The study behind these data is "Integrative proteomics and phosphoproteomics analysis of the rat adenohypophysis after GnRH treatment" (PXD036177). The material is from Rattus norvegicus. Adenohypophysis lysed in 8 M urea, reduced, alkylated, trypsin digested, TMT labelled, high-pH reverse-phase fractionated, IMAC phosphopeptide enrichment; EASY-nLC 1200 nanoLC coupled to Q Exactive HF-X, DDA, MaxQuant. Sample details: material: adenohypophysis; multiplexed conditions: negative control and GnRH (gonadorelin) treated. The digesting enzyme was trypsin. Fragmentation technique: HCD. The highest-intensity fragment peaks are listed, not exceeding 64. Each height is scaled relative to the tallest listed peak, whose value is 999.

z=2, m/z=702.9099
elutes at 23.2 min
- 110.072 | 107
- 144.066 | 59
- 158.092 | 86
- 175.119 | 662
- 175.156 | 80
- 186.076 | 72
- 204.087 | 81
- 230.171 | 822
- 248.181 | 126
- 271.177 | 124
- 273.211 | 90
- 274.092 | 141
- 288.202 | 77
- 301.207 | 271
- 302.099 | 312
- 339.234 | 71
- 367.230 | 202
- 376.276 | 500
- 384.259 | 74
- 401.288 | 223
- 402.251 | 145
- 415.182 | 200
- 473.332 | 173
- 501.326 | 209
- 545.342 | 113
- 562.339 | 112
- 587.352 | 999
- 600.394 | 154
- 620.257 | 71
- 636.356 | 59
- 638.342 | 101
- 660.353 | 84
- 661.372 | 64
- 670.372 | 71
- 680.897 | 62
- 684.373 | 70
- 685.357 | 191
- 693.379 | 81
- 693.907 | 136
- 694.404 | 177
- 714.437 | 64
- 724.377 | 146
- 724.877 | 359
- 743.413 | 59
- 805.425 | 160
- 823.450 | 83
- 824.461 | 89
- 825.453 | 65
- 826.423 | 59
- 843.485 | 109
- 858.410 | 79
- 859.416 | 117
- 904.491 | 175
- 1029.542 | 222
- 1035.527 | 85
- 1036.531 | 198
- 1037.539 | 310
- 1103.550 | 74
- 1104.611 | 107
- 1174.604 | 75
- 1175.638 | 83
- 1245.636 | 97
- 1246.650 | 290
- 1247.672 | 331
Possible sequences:
#1 [TMT6plex]-ATVVNEADK[TMT6plex]	99%
PTMs: a TMT 6/10/11-plex tag on the N-terminus and a TMT 6/10/11-plex tag on K9; Elemental formula: C55[13C]8H107N13[15N]2O20; Precursor error: +1.9 ppm; Cleavages seen: 7 of 8; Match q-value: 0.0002; Protein: Aminopeptidase (Anpep, G3V7W7); Protein positions: 818-826; Organism: Rattus norvegicus; Order taken from the database: A7-D8
Peak annotations:
- 110.072 | 107 ?
- 144.066 | 59 ?
- 158.092 | 86 ?
- 175.119 | 662 ?
- 175.156 | 80 ?
- 186.076 | 72 ?
- 204.087 | 81 ?
- 230.171 | 822 tag ion
- 248.181 | 126 ?
- 271.177 | 124 ?
- 273.211 | 90 a(1)
- 274.092 | 141 ?
- 288.202 | 77 ?
- 301.207 | 271 b(1)
- 302.099 | 312 ?
- 339.234 | 71 ?
- 367.230 | 202 ?
- 376.276 | 500 y(1)
- 384.259 | 74 ?
- 401.288 | 223 ?
- 402.251 | 145 b(2)
- 415.182 | 200 ?
- 473.332 | 173 a(3)
- 501.326 | 209 b(3)
- 545.342 | 113 ?
- 562.339 | 112 y(3)
- 587.352 | 999 ?
- 600.394 | 154 b(4)
- 620.257 | 71 ?
- 636.356 | 59 ?
- 638.342 | 101 ?
- 660.353 | 84 ?
- 661.372 | 64 ?
- 670.372 | 71 ?
- 680.897 | 62 ?
- 684.373 | 70 ?
- 685.357 | 191 ?
- 693.379 | 81 ?
- 693.907 | 136 parent-18^2+
- 694.404 | 177 parent-17^2+
- 714.437 | 64 b(5)
- 724.377 | 146 ?
- 724.877 | 359 ?
- 743.413 | 59 ?
- 805.425 | 160 y(5)
- 823.450 | 83 ?
- 824.461 | 89 ?
- 825.453 | 65 ?
- 826.423 | 59 ?
- 843.485 | 109 b(6)
- 858.410 | 79 ?
- 859.416 | 117 ?
- 904.491 | 175 y(6)
- 1029.542 | 222 b(8)
- 1035.527 | 85 ?
- 1036.531 | 198 ?
- 1037.539 | 310 ?
- 1103.550 | 74 ?
- 1104.611 | 107 y(8)
- 1174.604 | 75 ?
- 1175.638 | 83 ?
- 1245.636 | 97 ?
- 1246.650 | 290 ?
- 1247.672 | 331 ?